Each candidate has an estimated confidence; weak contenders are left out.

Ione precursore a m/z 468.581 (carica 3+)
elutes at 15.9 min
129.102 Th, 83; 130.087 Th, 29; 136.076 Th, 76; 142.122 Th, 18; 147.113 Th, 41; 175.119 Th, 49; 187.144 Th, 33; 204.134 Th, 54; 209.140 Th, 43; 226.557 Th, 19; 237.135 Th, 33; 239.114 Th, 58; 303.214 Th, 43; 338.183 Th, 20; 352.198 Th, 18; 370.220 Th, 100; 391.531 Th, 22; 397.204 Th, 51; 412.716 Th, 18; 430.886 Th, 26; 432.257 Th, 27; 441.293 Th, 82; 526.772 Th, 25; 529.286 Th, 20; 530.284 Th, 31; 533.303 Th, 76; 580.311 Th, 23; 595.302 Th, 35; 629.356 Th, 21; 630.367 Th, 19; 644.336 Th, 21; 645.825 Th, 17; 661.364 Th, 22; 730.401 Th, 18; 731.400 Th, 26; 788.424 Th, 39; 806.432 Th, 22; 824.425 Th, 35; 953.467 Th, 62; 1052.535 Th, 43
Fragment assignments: y1 +R at 175.12 | y2 +K at 303.21 | y3 +E at 432.26 | y4 +T at 533.30 | y5 +Q at 661.36 | y6 +Y at 824.43 | y6(2+) at 412.72 | y7 +E at 953.47 | y8 +V at 1052.54 | y8(2+) at 526.77 | y9(2+) +H at 595.30 | y9(3+) at 397.20 | y10(2+) +T at 645.83 | y10(3+) at 430.89 | b3 +ITH at 352.20 | b5 +VE at 580.31 | y5-NH3 at 644.34 | a2 at 187.14 | internal-HV-CO at 209.14 | internal-HV at 237.14 | internal-TH at 239.11 | internal-THV at 338.18 | immonium Y at 136.08
Rank 1: ITHVEYQTEKR
Probability: 0.99
Chemical formula: C61H98N18O20 | Calculated monoisotopic mass: 1402.7205 Da | Matched intensity: 57% | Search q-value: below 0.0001 | Source protein: Elongation factor Tu (tuf, H9UD99) | Species: Fervidobacterium pennivorans | Cleavage: one end was not made by the enzyme

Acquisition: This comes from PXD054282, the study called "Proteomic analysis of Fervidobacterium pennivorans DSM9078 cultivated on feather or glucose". In terms of species, the sample is from Fervidobacterium pennivorans DSM 9078. Proteins were extracted by bead-beating, briefly run into SDS-PAGE as a single band, alkylated and digested with trypsin. Peptides were analysed on an Orbitrap Exploris 480 in data-dependent mode and quantified by spectral counting. Sample details: strain: DSM 9078; genome: CP003260. The protease here was trypsin. Mass spectrometer used: Orbitrap Exploris 480.